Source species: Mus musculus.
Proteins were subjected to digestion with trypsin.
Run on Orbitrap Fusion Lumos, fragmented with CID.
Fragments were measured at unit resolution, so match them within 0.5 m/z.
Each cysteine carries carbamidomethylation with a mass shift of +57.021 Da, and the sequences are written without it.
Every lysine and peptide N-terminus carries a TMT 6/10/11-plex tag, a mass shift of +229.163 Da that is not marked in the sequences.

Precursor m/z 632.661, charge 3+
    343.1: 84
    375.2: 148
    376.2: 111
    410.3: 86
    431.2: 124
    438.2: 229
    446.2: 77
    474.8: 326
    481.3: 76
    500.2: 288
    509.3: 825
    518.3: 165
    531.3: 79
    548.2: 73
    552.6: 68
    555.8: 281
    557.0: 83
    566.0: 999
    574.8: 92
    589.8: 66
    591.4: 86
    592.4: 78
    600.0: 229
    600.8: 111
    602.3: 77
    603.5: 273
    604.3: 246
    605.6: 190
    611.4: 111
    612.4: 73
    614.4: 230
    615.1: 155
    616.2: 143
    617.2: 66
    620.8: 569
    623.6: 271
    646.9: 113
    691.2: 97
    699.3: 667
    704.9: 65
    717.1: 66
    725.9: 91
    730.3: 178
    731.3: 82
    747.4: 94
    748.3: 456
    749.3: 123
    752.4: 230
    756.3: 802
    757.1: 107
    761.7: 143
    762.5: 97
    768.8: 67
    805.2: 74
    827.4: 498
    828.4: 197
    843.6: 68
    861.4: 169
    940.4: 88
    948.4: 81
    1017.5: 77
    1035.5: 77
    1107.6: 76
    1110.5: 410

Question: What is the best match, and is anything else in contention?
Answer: EQLM[+15.9949]NSSLGSGTASLR - 99%

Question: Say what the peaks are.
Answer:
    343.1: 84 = ?
    375.2: 148 = y3
    376.2: 111 = ?
    410.3: 86 = ?
    431.2: 124 = y9²⁺ or b5²⁺
    438.2: 229 = ?
    446.2: 77 = y4
    474.8: 326 = y10²⁺
    481.3: 76 = ?
    500.2: 288 = ?
    509.3: 825 = ?
    518.3: 165 = y11²⁺
    531.3: 79 = ?
    548.2: 73 = ?
    552.6: 68 = ?
    555.8: 281 = ?
    557.0: 83 = ?
    566.0: 999 = b8-H2O²⁺
    574.8: 92 = b8²⁺
    589.8: 66 = ?
    591.4: 86 = ?
    592.4: 78 = ?
    600.0: 229 = ?
    600.8: 111 = ?
    602.3: 77 = ?
    603.5: 273 = b9²⁺
    604.3: 246 = y6
    605.6: 190 = ?
    611.4: 111 = ?
    612.4: 73 = ?
    614.4: 230 = ?
    615.1: 155 = ?
    616.2: 143 = ?
    617.2: 66 = ?
    620.8: 569 = ?
    623.6: 271 = ?
    646.9: 113 = b10²⁺
    691.2: 97 = y7
    699.3: 667 = ?
    704.9: 65 = ?
    717.1: 66 = b12-H2O²⁺
    725.9: 91 = b12²⁺
    730.3: 178 = b4-NH3
    731.3: 82 = b4-NH3 isotope
    747.4: 94 = b4
    748.3: 456 = y8
    749.3: 123 = y8 isotope
    752.4: 230 = b13-H2O²⁺
    756.3: 802 = ?
    757.1: 107 = ?
    761.7: 143 = b13²⁺
    762.5: 97 = ?
    768.8: 67 = ?
    805.2: 74 = b14²⁺
    827.4: 498 = ?
    828.4: 197 = ?
    843.6: 68 = ?
    861.4: 169 = b5 or y9
    940.4: 88 = ?
    948.4: 81 = b6 or y10
    1017.5: 77 = ?
    1035.5: 77 = ?
    1107.6: 76 = ?
    1110.5: 410 = ?

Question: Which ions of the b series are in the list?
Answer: b4, b8, b9, b10, b12, b13 and b14.